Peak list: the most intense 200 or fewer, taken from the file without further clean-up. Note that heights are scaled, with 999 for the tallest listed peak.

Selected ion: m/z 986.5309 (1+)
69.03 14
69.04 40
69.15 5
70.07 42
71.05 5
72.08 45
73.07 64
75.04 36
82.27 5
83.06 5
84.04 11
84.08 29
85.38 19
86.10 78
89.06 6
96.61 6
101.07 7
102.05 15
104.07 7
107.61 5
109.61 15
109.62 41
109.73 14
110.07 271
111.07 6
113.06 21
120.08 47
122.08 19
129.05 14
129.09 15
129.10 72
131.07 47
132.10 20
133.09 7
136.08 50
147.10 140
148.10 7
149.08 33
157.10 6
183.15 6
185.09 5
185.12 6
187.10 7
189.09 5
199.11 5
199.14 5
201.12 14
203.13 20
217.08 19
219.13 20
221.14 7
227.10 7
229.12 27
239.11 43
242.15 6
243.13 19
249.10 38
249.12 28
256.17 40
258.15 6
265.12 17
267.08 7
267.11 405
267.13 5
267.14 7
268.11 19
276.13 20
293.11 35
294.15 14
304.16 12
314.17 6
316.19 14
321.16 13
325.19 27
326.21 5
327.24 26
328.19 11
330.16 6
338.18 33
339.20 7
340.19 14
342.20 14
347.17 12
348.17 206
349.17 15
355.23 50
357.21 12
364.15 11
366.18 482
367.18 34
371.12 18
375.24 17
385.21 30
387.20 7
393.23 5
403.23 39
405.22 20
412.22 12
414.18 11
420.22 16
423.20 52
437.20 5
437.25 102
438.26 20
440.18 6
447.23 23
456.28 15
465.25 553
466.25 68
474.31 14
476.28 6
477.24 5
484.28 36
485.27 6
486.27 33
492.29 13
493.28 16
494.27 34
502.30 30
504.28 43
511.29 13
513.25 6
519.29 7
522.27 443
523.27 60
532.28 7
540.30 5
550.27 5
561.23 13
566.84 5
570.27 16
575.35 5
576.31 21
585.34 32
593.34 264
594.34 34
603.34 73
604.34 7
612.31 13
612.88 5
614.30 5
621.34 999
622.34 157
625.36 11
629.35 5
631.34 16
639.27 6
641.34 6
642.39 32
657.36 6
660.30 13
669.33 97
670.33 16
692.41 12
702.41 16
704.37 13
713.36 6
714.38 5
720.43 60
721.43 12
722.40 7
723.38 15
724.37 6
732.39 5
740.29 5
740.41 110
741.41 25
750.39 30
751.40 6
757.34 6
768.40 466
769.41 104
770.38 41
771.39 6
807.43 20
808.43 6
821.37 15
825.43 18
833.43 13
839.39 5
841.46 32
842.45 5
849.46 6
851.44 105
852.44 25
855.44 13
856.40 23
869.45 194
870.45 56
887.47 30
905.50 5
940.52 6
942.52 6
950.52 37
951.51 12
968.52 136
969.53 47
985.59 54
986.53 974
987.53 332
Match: HEVVGVFTV
Match probability: 0.99
Close rivals: nothing close
PTMs: none
Formula: C46H71N11O13
Precursor mass error: +0.3 ppm
Intensity explained: 73%
Backbone bonds with an ion: 7 of 8
Species: Homo sapiens
Neutral mass: 985.524 Da
Order taken from the database: H1-E2
Peak assignments: 72.08 V immonium | 84.04 E-H2O immonium | 102.05 E immonium | 110.07 H immonium | 111.07 H immonium 13C | 120.08 F immonium | 129.10 internal-VG-CO | 157.10 internal-VG | 199.14 internal-VV | 201.12 y2-H2O | 219.13 y2 | 229.12 internal-EV | 239.11 a2 | 249.12 internal-FT | 256.17 internal-VVG | 267.11 b2 | 268.11 b2 13C | 304.16 internal-GVF | 328.19 internal-EVV | 338.18 a3 | 355.23 internal-VVGV | 366.18 b3 | 367.18 b3 13C | 385.21 internal-EVVG | 403.23 internal-VGVF | 405.22 internal-GVFT | 437.25 a4 | 447.23 b4-H2O | 465.25 b4 | 466.25 b4 13C | 494.27 a5 | 504.28 y5-H2O | 522.27 b5 | 523.27 b5 13C | 593.34 a6 | 594.34 a6 13C | 621.34 b6 | 622.34 b6 13C | 720.43 y7 | 740.41 a7 | 741.41 a7 13C | 750.39 b7-H2O | 751.40 b7-H2O 13C | 768.40 b7 | 769.41 b7 13C | 841.46 a8 | 851.44 b8-H2O | 852.44 b8-H2O 13C | 869.45 b8 | 870.45 b8 13C | 968.52 p-H2O | 969.53 p-H2O 13C | 986.53 p | 987.53 p 13C

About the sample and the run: Organism(s): Homo sapiens. Conditions of this sample: strain: HMy2.C1R transfected with HLA-B*40:02; material: B lymphoblastoid cells; extract: HLA class I-bound peptides (W6/32 immunoaffinity, acid elution). No protease was used to prepare these peptides. The mass spectrometer used was Q Exactive, with HCD as the fragmentation method.